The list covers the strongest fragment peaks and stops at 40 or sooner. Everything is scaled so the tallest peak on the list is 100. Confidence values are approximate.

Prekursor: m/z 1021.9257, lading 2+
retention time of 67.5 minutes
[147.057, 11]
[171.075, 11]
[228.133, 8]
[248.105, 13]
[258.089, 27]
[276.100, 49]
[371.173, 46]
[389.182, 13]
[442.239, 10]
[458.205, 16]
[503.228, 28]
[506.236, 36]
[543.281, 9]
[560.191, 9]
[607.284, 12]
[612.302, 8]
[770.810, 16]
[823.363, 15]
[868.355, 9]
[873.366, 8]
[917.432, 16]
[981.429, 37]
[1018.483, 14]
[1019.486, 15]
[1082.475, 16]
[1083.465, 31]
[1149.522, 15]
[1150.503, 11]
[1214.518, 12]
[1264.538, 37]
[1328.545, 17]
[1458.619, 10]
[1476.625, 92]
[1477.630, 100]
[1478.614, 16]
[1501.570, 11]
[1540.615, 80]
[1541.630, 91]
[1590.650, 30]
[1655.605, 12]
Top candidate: C[+71.0371]TLNPDDMTGTSETPM[+15.9949]SR
Certainty: 70%
Other candidates: anything else, 30%
Measured neutral mass: 2041.837 Da
Identified fragments:
a1 147.057
internal LN 228.133
a2 248.105
b2-H2O 258.089
b2 276.100
b3-H2O 371.173
b3 389.182
y4-CH4SO 442.239
b4 503.228
y4 506.236
y5-CH4SO 543.281
y5 607.284
y14^2 770.810
y7 823.363
y9-CH4SO 917.432
y9 981.429
y10 1082.475
y12-CH4SO 1264.538
y12 1328.545
y14-CH4SO 1476.625
y14-CH4SO+i 1477.630
y14 1540.615
y14+i 1541.630

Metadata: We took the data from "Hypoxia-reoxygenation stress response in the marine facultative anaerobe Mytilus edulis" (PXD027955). Species of origin: Mytilus edulis. Cleavage enzyme: trypsin. Which instrument? Q Exactive.